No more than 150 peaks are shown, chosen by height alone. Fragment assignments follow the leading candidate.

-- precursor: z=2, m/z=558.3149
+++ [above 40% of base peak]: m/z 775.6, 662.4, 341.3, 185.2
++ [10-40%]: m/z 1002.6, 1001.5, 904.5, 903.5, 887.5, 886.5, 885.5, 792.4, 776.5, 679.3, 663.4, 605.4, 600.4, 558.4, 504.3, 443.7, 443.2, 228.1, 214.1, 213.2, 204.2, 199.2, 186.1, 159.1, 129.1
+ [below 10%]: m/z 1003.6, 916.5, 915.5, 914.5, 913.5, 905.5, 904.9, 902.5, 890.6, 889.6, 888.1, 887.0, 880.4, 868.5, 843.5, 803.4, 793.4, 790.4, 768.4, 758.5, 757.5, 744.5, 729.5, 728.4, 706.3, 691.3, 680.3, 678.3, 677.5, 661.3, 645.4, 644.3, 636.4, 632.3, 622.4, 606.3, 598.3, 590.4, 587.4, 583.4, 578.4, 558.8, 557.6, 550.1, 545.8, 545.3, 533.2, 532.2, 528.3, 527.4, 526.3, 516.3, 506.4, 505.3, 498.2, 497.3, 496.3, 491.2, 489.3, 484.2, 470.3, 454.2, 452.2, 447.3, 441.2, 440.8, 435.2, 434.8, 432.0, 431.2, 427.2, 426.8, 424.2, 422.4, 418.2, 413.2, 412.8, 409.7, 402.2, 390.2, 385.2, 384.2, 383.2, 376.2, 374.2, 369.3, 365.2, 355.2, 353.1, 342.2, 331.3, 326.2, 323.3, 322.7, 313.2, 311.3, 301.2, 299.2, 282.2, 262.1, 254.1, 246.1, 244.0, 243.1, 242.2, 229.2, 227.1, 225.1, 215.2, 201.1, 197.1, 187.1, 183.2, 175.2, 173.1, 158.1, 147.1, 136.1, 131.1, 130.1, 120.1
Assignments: 147.1 = y_1 +K, 204.2 = y_2 +G, 390.2 = y_3 +W, 447.3 = y_4 +G, 504.3 = y_5 +G, 605.4 = y_6 +T, 662.4 = y_7 +G, 775.6 = y_8 +I, 903.5 = y_9 +Q, 1002.6 = y_10 +V, 213.2 = b_2 +IV, 341.3 = b_3 +Q, 454.2 = b_4 +I, 129.1 = y_1-H2O, 587.4 = y_6-H2O, 644.3 = y_7-H2O, 757.5 = y_8-H2O, 885.5 = y_9-H2O, 886.5 = y_9-NH3, 443.2 = y_9-H2O++, 323.3 = b_3-H2O, 185.2 = a_2, 159.1 = immonium W, 505.3 = y_5 M+1, 606.3 = y_6 M+1, 663.4 = y_7 M+1, 776.5 = y_8 M+1, 904.5 = y_9 M+1, 1003.6 = y_10 M+1
Shortlist:
1. IVQIGTGGWGK	very strong, 99%
Modifications: none | Chemical formula: C51H82N14O14 | Calculated mass: 1114.6135 Da | Explained intensity: 52% | Bonds covered: 10 of 10 | Species: Nitrosopumilus maritimus | Measured neutral mass: 1114.615 Da | Order taken from the database: none

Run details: The sample material stems from Nitrosopumilus maritimus SCM1. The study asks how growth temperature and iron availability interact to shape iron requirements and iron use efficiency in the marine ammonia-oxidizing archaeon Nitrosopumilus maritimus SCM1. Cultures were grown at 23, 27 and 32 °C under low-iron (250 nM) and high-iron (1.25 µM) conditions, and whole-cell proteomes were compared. Conditions of this sample: strain: SCM1; material: whole cells; medium: trace metal clean medium with 1 mM ammonia. The digesting enzyme was trypsin. The instrument in this experiment was Orbitrap Fusion. Fragment m/z values are accurate only to about 0.5.